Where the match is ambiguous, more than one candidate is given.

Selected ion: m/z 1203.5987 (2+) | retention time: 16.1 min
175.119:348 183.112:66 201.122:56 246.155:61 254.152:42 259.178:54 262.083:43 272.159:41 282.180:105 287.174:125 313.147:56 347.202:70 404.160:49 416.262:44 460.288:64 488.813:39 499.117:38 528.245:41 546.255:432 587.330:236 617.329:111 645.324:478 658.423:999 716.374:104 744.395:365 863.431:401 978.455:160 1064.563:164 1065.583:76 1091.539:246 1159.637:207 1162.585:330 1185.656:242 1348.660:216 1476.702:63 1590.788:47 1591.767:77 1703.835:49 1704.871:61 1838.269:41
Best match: VTVATC(+57.02)ALNQWALDFEGNLQR
Match confidence: 99%
Modifications: carbamidomethylation on C6 | Monoisotopic mass: 2405.1798 Da | Precursor error: +1.3 ppm | Measured neutral mass: 2405.183 Da | Order not fixed by the main ion series: V1-T2, V3-A7, G17-N18, L19-Q20
Peak labels: {"175.119": "y1", "183.112": "b2-H2O", "201.122": "b2", "272.159": "internal TVA", "282.180": "b3-H2O", "404.160": "internal ATC(+57.02)A", "416.262": "y3", "587.330": "y5", "716.374": "y6", "863.431": "y7", "978.455": "y8", "1091.539": "y9", "1162.585": "y10", "1348.660": "y11", "1476.702": "y12", "1590.788": "y13", "1703.835": "y14"}

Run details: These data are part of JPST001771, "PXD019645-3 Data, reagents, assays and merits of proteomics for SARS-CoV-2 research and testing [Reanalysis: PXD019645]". Proteins were proteolysed with trypsin. Instrument = Orbitrap Fusion Lumos.